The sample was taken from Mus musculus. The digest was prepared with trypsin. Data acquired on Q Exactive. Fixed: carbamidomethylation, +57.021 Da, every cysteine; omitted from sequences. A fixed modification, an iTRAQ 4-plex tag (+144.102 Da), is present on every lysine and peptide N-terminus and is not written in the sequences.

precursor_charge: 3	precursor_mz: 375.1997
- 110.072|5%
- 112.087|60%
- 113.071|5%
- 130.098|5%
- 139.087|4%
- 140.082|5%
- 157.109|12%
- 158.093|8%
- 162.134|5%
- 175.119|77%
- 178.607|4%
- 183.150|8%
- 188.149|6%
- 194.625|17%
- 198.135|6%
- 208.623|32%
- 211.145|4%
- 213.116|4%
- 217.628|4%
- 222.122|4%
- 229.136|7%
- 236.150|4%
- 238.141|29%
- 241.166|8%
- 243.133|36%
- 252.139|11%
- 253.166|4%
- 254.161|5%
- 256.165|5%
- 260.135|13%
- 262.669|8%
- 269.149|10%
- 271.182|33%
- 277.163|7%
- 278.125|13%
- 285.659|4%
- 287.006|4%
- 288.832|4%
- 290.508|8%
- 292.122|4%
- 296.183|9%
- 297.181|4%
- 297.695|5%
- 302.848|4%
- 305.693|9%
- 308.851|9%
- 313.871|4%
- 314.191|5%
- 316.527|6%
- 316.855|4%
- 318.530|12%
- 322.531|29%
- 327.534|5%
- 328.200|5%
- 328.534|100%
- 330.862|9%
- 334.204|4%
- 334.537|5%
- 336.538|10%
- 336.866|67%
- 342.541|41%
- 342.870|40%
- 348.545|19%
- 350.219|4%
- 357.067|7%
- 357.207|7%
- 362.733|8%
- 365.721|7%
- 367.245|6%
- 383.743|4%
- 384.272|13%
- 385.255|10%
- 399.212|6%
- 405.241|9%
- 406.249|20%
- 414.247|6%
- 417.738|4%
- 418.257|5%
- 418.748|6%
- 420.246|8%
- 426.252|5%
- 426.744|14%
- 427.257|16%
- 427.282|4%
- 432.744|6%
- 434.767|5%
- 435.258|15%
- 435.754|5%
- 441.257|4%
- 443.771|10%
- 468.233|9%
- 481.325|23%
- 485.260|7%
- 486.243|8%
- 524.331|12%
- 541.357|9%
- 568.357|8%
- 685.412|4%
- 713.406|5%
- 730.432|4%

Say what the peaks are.
* 112.087 = imm R-NH3
* 157.109 = y1-H2O
* 158.093 = y1-NH3
* 175.119 = y1
* 208.623 = b2++
* 243.133 = b3-H3PO4++
* 260.135 = b1
* 262.669 = y4-NH3++
* 271.182 = y4++
* 292.122 = b3++
* 305.693 = y5-H3PO4++
* 314.191 = y2-NH3
* 342.541 = precursor-H3PO4+++
* 367.245 = int PLR
* 383.743 = y6-H3PO4++
* 399.212 = b2-NH3
* 426.252 = b6-H3PO4++
* 427.282 = y3-NH3
* 485.260 = b3-H3PO4
* 524.331 = y4-NH3
* 541.357 = y4

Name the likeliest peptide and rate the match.
DRS(ph)PLRR - high

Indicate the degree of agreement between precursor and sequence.
m/z (calc) = 375.2000; error = -0.7 ppm.